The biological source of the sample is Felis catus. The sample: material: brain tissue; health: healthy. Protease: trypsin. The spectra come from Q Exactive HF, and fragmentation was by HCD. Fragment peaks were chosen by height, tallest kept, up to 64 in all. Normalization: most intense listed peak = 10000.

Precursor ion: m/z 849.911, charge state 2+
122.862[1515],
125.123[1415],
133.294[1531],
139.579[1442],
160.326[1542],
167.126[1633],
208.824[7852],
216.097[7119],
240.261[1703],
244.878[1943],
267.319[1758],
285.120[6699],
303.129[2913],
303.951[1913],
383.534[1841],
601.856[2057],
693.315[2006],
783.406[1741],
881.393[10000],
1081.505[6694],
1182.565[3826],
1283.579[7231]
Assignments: {"y6": 693.315, "y8 +ST": 881.393, "y10 +SL": 1081.505, "y11 +T": 1182.565, "b2 +SQ": 216.097, "b3 +S": 303.129, "b3-H2O": 285.120}
What it could be:
#1 SQSLTTSLSTSDTSQR (probable)
Modified residues: none | Calculated monoisotopic mass: 1697.8068 Da | Backbone bonds with an ion: 6 of 15 | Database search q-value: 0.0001 | Observed mass: 1697.807 Da | Stretches of unproven order: S1-Q2, L4-T5, S7-L8, S9-T10, S11-R16